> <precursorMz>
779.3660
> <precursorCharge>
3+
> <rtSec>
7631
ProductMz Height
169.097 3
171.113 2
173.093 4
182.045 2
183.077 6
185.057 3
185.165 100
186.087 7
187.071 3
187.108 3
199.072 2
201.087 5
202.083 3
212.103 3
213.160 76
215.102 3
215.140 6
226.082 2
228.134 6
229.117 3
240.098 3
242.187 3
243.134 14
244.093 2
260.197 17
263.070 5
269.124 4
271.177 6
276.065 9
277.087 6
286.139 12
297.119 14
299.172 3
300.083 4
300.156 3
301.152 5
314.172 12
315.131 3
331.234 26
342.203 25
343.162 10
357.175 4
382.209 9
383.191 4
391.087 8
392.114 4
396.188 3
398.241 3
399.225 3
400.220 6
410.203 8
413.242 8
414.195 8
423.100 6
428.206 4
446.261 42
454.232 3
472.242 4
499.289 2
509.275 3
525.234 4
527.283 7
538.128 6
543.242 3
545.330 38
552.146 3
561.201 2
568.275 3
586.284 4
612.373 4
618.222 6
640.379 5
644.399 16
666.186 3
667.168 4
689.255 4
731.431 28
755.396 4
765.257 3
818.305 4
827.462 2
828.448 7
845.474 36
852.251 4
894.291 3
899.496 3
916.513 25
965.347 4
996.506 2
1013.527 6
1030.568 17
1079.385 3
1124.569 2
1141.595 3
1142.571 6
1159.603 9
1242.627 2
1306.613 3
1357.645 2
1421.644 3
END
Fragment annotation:
260.197  y2 +LK
331.234  y3 +A
446.261  y4 +D
545.330  y5 +V
644.399  y6 +V
731.431  y7 +S
845.474  y8 +N
916.513  y9 +A
1159.603  y11 +EN
213.160  b2 +VL
342.203  b3 +E
413.242  b4 +A
527.283  b6 +GG
755.396  b8 +LD
242.187  y2-H2O
827.462  y8-H2O
828.448  y8-NH3
1013.527  y10-NH3
1141.595  y11-H2O
1142.571  y11-NH3
1242.627  y12-CH4SO
509.275  b6-H2O
185.165  a2
499.289  a6
169.097  int(SV-H2O)
171.113  int(GL)
173.093  int(EA-CO)
183.077  int(EA-H2O)
186.087  int(NA)
187.071  int(DA)
187.108  int(SV)
201.087  int(EA)
202.083  int(NS)
215.102  int(VD)
215.140  int(LE-CO)
226.082  int(EN-H2O)
228.134  int(GGL)
229.117  int(LD)
243.134  int(LE)
244.093  int(EN)
263.070  int(DM[+15.9949])
276.065  int(DC[+57.0215])
277.087  int(M[+15.9949]E)
286.139  int(GLD)
297.119  int(ENA-H2O)
299.172  int(AGGL)
300.156  int(DAL)
301.152  int(NSV)
314.172  int(LEA)
315.131  int(ENA)
343.162  int(GGLD)
392.114  int(DM[+15.9949]E)
399.225  int(VDAL)
400.220  int(NSVV)
423.100  int(C[+57.0215]DM[+15.9949])
538.128  int(DC[+57.0215]DM[+15.9949])
552.146  int(C[+57.0215]DM[+15.9949]E)
Peptide: VLEAGGLDC[+57.0215]DM[+15.9949]ENANSVVDALK, 99%
Calculated monoisotopic mass: 2335.0672 Da | Explained intensity: 79% | Backbone bonds with an ion: 14 of 21 | From protein: Large ribosomal subunit protein P2 (rplp-2.1, O01504) | Observed mass: 2335.076 Da | Stretches of unproven order: V1-L2, L7-D8, C9-M11, E12-N13, L21-K22

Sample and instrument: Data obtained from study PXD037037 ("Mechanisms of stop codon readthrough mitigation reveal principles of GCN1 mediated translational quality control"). Species in the dataset: Caenorhabditis elegans and Homo sapiens. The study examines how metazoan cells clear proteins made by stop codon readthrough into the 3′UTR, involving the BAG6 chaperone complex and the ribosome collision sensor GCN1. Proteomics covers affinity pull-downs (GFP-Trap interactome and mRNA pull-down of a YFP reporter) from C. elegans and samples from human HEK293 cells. The digestion used trypsin. Fragmentation: HCD; instrument: Q Exactive HF.